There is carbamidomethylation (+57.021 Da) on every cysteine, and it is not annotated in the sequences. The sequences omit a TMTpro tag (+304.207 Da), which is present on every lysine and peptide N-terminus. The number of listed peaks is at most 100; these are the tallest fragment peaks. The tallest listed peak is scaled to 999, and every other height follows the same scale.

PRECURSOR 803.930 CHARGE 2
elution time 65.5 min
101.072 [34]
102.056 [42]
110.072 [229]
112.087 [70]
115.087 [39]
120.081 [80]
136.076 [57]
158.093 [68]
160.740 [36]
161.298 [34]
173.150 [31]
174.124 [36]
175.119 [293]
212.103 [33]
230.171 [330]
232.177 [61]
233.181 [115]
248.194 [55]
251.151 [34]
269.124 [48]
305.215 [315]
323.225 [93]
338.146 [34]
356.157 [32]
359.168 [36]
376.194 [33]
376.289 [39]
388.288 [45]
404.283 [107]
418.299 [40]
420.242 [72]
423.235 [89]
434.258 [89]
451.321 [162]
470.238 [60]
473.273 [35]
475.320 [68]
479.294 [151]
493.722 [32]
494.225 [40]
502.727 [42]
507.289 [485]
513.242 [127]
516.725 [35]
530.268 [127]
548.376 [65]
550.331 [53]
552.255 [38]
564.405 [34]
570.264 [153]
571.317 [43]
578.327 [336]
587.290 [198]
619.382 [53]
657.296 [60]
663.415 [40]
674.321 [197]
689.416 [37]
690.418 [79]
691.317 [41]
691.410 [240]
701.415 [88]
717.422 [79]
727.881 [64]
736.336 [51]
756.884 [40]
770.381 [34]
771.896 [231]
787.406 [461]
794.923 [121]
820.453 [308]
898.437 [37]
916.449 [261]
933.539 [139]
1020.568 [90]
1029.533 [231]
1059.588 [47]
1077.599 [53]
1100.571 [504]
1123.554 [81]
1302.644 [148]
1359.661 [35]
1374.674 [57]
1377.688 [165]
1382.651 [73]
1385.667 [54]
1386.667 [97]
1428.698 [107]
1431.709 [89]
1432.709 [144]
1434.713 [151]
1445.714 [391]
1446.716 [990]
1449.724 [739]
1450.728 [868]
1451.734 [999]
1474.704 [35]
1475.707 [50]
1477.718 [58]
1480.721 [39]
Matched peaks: immonium E 102.056, immonium R-NH3 112.087, y1-NH3 158.093, y1 175.119, int GPG 212.103, int GPGG 269.124, tag ion 305.215, int PGGGS 356.157, y4-NH3 359.168, y4 376.194, a1 479.294, b1 507.289, y6-NH3 513.242, y6 530.268, a2 550.331, y7-NH3 570.264, b2 578.327, y7 587.290, y8-NH3 657.296, a3 663.415, y8 674.321, b3 691.410, y9-NH3 770.381, y9 787.406, p-H2O^2 794.923, b4 820.453, y10-H2O 898.437, y10 916.449, b5 933.539, b6 1020.568, y11 1029.533, b7-H2O 1059.588, b7 1077.599, y12 1100.571
Match: W[Oxidation]AIELSGPGGGSR
Match confidence: 90%
Competing matches: none
Chemical formula: C64[13C]7H112N18[15N]2O22 | Calculated monoisotopic mass: 1605.8436 Da | Matched intensity: 39% | Backbone bonds with an ion: 9 of 12 | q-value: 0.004 | Protein: ER membrane protein complex subunit 4 (EMC4, Q5J8M3) | Order not fixed by the main ion series: P8-G9, G10-S12

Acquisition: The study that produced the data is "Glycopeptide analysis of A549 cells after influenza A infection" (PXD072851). Experimental condition: organism: Homo sapiens; influenza A virus; strain: A549; material: cells; fraction: F13. For digestion, trypsin was used. Fragmentation: HCD.